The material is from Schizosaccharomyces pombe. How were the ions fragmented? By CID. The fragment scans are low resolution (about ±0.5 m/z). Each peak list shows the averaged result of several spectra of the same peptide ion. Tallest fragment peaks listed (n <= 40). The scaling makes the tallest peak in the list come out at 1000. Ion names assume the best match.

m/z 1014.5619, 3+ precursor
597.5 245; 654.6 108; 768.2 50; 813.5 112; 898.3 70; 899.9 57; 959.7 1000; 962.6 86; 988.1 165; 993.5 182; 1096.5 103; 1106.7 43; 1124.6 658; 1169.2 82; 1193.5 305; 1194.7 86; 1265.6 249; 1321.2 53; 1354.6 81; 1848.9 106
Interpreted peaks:
- 813.5: y8
- 1096.5: y11 +PVS
- 1193.5: y12 +P
- 597.5: y12^2
- 654.6: y13^2 +N
- 959.7: y19^2
- 1354.6: y27^2
- 898.3: b8
- 1124.6: b10 +LL
- 1848.9: b17
- 993.5: b9-18
- 1194.7: y12 iso1
Rank 1: FWPGPLSILLPVVDEANPPVSPIVTAGQK - fairly confident, 90%
Modified residues: none
Chemical formula: C144H225N33O39
Calculated mass: 3040.6637 Da
Intensity explained: 80%
Backbone bonds with an ion: 7 of 28
From protein: Threonylcarbamoyl-AMP synthase (sua5, O94530)
Position in protein: 138-166
Protein's organism: Schizosaccharomyces pombe
Order not fixed by the main ion series: F1-W2, P3-I8, P11-A16, P19-S21, P22-K29